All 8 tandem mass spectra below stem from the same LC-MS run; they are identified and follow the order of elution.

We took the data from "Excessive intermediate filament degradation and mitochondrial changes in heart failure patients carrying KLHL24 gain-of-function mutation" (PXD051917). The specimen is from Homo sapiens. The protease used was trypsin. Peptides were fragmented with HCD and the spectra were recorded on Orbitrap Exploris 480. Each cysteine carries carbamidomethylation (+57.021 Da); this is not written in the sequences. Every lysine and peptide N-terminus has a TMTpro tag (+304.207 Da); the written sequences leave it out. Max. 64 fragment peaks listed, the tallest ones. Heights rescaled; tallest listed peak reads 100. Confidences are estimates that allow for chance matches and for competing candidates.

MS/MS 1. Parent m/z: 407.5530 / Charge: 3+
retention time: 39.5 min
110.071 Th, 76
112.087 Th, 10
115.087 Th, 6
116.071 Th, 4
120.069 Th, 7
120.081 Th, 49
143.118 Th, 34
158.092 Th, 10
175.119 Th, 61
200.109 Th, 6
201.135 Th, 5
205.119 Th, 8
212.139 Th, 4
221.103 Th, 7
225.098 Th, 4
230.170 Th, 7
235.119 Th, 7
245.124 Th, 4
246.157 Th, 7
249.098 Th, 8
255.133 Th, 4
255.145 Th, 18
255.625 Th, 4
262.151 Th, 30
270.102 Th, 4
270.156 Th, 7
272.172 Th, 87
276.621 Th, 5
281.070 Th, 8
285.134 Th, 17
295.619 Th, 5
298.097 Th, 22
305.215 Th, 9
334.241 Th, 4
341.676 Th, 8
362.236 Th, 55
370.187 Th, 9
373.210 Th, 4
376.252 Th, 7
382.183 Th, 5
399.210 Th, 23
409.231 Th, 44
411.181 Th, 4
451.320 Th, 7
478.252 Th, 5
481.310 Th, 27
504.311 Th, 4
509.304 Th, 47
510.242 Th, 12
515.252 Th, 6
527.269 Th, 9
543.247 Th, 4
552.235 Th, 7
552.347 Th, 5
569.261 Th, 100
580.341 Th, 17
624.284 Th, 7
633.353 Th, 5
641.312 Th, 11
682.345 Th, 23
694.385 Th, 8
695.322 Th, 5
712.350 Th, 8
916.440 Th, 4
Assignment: GFANQHSR
Estimated probability: 0.99
Monoisotopic mass: 1219.6383 Da; Error: -0.9 ppm; Bonds covered: 7 of 7; Source protein: Serine/threonine-protein kinase 25 (STK25, O00506)
Labelled peaks:
* 110.071 = immonium H
* 175.119 = y1
* 362.236 = b1
* 120.081 = immonium F
* 509.304 = b2
* 262.151 = y2
* 481.310 = a2
* 399.210 = y3
* 580.341 = b3
* 510.242 = y4-NH3
* 641.312 = y5
* 112.087 = immonium R-NH3
* 158.092 = y1-NH3
* 527.269 = y4
* 305.215 = tag ion
* 694.385 = b4
* 712.350 = y6
* 624.284 = y5-NH3
* 200.109 = y3++
* 515.252 = b7-NH3++
* 382.183 = y3-NH3
* 695.322 = y6-NH3
* 552.347 = a3
* 255.133 = y4-H2O++
* 255.625 = y4-NH3++
* 225.098 = int. HS
* 334.241 = a1
* 245.124 = y2-NH3

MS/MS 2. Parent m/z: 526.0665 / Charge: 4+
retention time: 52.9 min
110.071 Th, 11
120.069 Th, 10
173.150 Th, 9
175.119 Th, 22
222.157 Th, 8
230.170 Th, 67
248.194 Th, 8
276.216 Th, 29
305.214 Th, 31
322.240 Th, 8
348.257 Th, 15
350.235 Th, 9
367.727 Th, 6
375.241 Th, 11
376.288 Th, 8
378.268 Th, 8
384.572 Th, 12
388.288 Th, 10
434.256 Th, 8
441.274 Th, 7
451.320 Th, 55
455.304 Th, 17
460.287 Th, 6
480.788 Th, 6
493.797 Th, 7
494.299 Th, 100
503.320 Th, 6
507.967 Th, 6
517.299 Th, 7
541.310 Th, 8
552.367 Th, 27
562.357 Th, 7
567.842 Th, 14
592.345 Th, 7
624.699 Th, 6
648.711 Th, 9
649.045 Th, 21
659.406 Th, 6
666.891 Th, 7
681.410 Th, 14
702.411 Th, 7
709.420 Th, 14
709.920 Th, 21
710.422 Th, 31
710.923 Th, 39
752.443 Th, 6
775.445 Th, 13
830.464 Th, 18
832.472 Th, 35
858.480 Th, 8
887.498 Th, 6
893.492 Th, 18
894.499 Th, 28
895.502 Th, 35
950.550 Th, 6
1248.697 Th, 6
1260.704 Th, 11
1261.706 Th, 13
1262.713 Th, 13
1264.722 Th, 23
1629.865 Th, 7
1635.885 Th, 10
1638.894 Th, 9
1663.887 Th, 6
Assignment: KREEPTAETK
Estimated probability: 0.99
Monoisotopic mass: 2100.2361 Da; Error: +0.4 ppm; Bonds covered: 5 of 9; Source protein: tRNA (adenine(58)-N(1))-methyltransferase non-catalytic subunit TRM6 (TRMT6, Q9UJA5)
Labelled peaks:
* 451.320 = y1
* 710.923 = b7++
* 305.214 = tag ion
* 552.367 = y2
* 681.410 = y3
* 567.842 = b4-NH3++
* 775.445 = b8++
* 384.572 = b4+++
* 666.891 = b6-NH3++
* 517.299 = b8+++
* 702.411 = b7-NH3++
* 950.550 = y6
* 503.320 = b3-NH3++
* 752.443 = y4

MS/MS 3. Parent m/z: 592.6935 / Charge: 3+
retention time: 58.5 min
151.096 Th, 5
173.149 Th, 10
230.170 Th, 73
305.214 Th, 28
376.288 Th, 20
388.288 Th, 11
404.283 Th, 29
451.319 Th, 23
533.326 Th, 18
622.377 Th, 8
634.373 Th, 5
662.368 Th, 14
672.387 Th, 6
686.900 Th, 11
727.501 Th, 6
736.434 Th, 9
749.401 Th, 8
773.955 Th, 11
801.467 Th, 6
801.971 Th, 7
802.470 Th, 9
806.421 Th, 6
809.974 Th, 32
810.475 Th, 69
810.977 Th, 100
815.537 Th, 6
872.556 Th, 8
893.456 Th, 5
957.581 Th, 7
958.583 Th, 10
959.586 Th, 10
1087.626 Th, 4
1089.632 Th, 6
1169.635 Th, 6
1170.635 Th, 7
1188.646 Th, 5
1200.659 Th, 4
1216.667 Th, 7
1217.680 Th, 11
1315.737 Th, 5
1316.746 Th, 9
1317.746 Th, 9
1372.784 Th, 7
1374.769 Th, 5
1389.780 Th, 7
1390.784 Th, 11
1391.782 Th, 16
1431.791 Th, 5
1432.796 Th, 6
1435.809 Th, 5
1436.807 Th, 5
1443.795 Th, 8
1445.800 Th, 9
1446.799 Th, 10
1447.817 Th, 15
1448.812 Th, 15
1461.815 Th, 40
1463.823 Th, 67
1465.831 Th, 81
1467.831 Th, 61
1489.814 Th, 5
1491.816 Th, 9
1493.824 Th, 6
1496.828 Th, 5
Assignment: VEESGSKK
Estimated probability: 0.90
Monoisotopic mass: 1775.0610 Da; Error: -1.3 ppm; Bonds covered: 7 of 7; Source protein: Pre-B-cell leukemia transcription factor-interacting protein 1 (PBXIP1, Q96AQ6)
Labelled peaks:
* 404.283 = b1
* 305.214 = tag ion
* 451.319 = y1
* 376.288 = a1
* 533.326 = b2
* 662.368 = b3
* 686.900 = y7++
* 749.401 = b4
* 622.377 = y6++
* 1372.784 = y7
* 806.421 = b5
* 893.456 = b6
* 634.373 = a3

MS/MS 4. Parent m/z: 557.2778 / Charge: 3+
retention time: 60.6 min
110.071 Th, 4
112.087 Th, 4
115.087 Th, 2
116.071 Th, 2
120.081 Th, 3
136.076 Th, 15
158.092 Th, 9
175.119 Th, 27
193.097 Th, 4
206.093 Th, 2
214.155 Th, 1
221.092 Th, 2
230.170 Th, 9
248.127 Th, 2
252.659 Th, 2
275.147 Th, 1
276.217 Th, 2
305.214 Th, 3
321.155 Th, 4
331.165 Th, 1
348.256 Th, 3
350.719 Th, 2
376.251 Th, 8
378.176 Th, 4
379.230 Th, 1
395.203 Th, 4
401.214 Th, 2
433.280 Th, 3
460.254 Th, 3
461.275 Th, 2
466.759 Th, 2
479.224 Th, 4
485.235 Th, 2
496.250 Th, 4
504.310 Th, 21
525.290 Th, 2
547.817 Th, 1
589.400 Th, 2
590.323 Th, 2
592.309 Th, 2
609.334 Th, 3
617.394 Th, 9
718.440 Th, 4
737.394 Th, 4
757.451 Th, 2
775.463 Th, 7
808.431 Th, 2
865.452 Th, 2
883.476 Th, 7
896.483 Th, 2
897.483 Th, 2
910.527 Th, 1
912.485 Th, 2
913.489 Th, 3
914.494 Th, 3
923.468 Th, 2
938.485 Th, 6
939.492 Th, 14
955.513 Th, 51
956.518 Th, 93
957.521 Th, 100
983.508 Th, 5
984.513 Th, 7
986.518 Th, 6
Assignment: NGNAFQQHYMR
Estimated probability: 0.90
Monoisotopic mass: 1668.8115 Da; Error: +0.0 ppm; Bonds covered: 3 of 10; Source protein: Pogo transposable element with ZNF domain (POGZ, Q7Z3K3)
Labelled peaks:
* 175.119 = y1
* 136.076 = immonium Y
* 158.092 = y1-NH3
* 112.087 = immonium R-NH3
* 110.071 = immonium H
* 120.081 = immonium F
* 305.214 = tag ion
* 808.431 = b5
* 592.309 = b8-H2O++
* 590.323 = b3

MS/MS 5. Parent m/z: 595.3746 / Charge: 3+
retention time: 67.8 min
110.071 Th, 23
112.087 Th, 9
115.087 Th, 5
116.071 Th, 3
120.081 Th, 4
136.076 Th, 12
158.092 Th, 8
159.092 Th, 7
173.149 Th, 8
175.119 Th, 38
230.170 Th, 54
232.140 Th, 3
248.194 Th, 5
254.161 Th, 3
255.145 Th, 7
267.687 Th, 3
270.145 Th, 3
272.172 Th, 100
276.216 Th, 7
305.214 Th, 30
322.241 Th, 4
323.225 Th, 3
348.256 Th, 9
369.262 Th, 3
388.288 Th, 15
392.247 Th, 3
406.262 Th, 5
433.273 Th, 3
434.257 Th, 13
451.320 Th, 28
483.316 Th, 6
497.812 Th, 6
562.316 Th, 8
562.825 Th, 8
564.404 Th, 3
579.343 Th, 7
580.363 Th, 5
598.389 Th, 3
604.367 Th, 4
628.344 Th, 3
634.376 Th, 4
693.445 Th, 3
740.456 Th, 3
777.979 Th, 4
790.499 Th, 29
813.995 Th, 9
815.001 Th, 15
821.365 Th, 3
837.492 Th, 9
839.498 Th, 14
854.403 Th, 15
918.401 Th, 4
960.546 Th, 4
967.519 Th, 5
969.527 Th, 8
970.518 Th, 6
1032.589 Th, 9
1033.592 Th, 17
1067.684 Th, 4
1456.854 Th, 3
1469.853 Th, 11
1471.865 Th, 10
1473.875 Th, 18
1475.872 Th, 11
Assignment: EQKPLEK
Estimated probability: 0.90
Monoisotopic mass: 1783.1025 Da; Error: -0.3 ppm; Bonds covered: 6 of 6; Source protein: Serum response factor-binding protein 1 (SRFBP1, Q8NEF9)
Labelled peaks:
* 305.214 = tag ion
* 790.499 = y4
* 451.320 = y1
* 434.257 = b1
* 562.316 = b2
* 497.812 = b3++
* 580.363 = y2
* 406.262 = a1
* 693.445 = y3

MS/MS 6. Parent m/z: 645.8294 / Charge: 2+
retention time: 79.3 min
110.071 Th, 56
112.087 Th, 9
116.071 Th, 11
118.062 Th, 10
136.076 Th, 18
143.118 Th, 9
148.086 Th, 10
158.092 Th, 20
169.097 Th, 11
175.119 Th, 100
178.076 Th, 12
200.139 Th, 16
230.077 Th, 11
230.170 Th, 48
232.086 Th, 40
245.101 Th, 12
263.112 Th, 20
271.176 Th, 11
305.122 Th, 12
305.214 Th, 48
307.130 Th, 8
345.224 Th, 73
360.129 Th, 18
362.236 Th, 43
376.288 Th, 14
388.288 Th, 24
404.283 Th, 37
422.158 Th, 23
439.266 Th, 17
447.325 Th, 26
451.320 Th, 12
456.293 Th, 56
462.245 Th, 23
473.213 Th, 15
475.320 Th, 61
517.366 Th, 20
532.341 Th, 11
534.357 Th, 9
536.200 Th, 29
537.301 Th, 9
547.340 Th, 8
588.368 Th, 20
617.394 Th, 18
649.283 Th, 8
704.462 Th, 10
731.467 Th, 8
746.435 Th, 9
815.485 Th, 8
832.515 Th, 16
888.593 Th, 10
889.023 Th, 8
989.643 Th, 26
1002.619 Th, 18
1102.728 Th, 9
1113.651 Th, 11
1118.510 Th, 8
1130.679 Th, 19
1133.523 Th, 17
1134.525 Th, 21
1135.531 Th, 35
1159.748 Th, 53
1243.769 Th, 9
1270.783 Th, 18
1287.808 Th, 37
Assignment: TMMYDGIR
Estimated probability: 0.90
Monoisotopic mass: 1289.6433 Da; Error: +0.8 ppm; Bonds covered: 3 of 7; Source protein: RalA-binding protein 1 (RALBP1, Q15311)
Labelled peaks:
* 175.119 = y1
* 345.224 = y3
* 305.214 = tag ion
* 158.092 = y1-NH3
* 136.076 = immonium Y
* 271.176 = y2-NH3
* 537.301 = b2
* 112.087 = immonium R-NH3

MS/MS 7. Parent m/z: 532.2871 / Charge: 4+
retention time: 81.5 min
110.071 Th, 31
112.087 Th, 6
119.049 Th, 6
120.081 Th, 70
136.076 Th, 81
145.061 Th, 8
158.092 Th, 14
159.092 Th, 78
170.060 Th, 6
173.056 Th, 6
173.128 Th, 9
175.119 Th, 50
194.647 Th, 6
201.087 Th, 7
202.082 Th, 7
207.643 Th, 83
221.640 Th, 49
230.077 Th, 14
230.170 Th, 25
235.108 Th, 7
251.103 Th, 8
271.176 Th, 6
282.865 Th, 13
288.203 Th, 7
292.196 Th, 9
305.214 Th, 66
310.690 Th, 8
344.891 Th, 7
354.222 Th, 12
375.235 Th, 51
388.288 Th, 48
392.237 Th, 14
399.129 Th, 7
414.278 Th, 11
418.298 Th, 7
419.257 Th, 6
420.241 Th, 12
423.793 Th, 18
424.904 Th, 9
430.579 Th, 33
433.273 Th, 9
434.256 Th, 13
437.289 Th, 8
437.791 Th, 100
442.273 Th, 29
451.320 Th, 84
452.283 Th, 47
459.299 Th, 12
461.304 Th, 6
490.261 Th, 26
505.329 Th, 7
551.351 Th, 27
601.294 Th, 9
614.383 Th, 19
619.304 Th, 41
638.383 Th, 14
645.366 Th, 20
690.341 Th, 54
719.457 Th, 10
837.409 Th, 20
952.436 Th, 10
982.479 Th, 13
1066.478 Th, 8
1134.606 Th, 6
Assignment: HKWNDFAEDSLR
Estimated probability: 0.99
Monoisotopic mass: 2125.1202 Da; Error: -0.4 ppm; Bonds covered: 11 of 11; Source protein: Dynamin-like GTPase OPA1, mitochondrial (OPA1, O60313)
Labelled peaks:
* 437.791 = b2++
* 159.092 = immonium W
* 120.081 = immonium F
* 305.214 = tag ion
* 690.341 = y6
* 375.235 = y3
* 175.119 = y1
* 221.640 = b1++
* 619.304 = y5
* 430.579 = b5+++
* 110.071 = immonium H
* 442.273 = b1
* 490.261 = y4
* 837.409 = y7
* 645.366 = b5++
* 230.077 = int. ND
* 392.237 = b4+++
* 158.092 = y1-NH3
* 354.222 = b3+++
* 414.278 = a1
* 952.436 = y8
* 601.294 = y5-H2O
* 292.196 = b2+++
* 1066.478 = y9
* 201.087 = int. AE
* 202.082 = int. ND-CO
* 288.203 = y2
* 271.176 = y2-NH3
* 112.087 = immonium R-NH3

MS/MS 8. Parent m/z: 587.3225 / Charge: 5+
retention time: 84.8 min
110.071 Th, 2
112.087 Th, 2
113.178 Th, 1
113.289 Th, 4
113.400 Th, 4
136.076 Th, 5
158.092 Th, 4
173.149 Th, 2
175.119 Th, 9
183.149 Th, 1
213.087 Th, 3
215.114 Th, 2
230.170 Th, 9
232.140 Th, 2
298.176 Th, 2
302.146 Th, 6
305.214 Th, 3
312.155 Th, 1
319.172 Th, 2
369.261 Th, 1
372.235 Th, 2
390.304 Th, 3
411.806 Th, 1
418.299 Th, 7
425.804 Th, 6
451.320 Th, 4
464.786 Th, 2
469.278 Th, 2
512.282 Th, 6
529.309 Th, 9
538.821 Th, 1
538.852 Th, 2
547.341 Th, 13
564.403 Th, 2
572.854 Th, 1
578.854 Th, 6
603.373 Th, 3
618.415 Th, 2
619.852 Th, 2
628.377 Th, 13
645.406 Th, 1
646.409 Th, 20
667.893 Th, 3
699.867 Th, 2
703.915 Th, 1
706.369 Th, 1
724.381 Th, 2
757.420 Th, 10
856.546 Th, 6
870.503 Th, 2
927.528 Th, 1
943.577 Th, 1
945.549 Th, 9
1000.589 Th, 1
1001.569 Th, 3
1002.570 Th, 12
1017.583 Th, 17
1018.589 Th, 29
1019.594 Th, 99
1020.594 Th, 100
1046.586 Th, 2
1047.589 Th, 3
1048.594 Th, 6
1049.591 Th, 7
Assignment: KLPEEEAECYFHSRPK
Estimated probability: 0.90
Monoisotopic mass: 2931.5734 Da; Error: +0.9 ppm; Bonds covered: 9 of 15; Source protein: Pyridoxine-5'-phosphate oxidase (PNPO, Q9NVS9)
Labelled peaks:
* 425.804 = b2++
* 136.076 = immonium Y
* 451.320 = y1
* 305.214 = tag ion
* 667.893 = b6++
* 603.373 = b5++
* 110.071 = immonium H
* 538.852 = b4++
* 112.087 = immonium R-NH3
* 699.867 = y8++
* 464.786 = y5++
* 619.852 = y7++
* 369.261 = b1++